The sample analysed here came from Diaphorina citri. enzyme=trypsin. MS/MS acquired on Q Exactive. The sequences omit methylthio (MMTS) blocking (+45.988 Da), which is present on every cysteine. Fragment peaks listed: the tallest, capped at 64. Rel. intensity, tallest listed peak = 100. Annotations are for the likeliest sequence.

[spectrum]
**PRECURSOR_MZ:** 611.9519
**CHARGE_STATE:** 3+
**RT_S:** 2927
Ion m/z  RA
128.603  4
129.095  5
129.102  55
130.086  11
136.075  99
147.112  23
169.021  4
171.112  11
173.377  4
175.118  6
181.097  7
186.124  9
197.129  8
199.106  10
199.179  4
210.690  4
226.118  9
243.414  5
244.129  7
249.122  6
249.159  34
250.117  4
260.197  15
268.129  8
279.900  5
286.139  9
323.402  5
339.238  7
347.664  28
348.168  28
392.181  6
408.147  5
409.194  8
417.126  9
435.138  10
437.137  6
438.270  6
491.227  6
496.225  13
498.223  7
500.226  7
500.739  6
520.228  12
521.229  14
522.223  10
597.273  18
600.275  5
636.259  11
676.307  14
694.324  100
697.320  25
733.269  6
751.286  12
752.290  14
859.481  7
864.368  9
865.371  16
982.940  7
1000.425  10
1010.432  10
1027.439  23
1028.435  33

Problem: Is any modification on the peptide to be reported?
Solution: Yep: deamidation on N7.

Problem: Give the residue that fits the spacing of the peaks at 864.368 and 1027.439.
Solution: The observed gap, 163.071, agrees with the residue mass of tyrosine (Y), 163.063.

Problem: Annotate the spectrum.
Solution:
147.112  y1 +K
260.197  y2 +L
409.194  y3 +C
496.225  y4 +S
597.273  y5 +T
694.324  y6 +P
347.664  y6^2
600.275  y11^2
392.181  b3 +LYD
864.368  b8
1027.439  b9 +Y
129.102  y1-18
130.086  y1-17
249.159  a2
171.112  internal PT-28
181.097  internal PT-18
199.106  internal PT
244.129  internal DK
268.129  internal PTS-18
286.139  internal PTS
435.138  internal PTSC
136.075  immonium Y

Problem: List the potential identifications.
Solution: {"LYDKDGN(deam)GYIPTSCLK": "90%"}

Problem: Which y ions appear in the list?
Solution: y1, y2, y3, y4, y5, y6 and y11.

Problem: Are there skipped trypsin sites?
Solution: 1 missed, following K4.